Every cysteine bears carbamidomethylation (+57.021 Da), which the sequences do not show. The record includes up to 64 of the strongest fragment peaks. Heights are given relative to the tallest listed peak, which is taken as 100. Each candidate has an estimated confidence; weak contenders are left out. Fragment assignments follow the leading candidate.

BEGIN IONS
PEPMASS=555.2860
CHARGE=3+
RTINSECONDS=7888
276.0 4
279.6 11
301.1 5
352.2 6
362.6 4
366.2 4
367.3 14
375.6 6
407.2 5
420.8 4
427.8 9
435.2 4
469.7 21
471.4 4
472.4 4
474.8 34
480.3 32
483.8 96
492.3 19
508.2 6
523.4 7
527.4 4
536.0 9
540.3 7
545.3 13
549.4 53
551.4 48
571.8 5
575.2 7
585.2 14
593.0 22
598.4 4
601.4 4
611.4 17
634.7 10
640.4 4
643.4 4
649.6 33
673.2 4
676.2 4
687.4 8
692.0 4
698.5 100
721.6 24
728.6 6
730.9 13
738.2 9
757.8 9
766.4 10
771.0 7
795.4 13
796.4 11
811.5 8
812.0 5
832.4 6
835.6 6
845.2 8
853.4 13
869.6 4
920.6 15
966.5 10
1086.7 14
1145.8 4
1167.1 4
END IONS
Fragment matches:
367.3: y3 +YGK
480.3: y4 +I
551.4: y5 +A
698.5: y6 +F
811.5: y7 +I
853.4: b8
966.5: b9 +I
483.8: b9^2
593.0: b11^2 +FA
649.6: b12^2 +I
730.9: b13^2 +Y
352.2: a3
474.8: y13^3 or b9-H2O^2
549.4: p-H2O^3
Putative peptide: EIHDPGFGIFAIYGK (very high)
Molecular formula: C80H114N18O21; Backbone bonds with an ion: 6 of 14; From protein: Tetrapyrrole methylase (dnm_086570, A0A975BWU9); Taxon: Desulfonema magnum; Observed mass: 1662.836 Da; Residues whose order the peaks leave open: E1-G8, G14-K15

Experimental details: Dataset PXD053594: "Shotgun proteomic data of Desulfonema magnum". Derived from Desulfonema magnum str. Montpellier. Sample conditions: material: cells; medium: propionate; extract: whole-cell lysate, in-solution tryptic digest (shotgun). Protein digestion was performed with trypsin. MS instrument: Bruker Daltonics amaZon series. Fragments were measured at unit resolution, so match them within 0.5 m/z.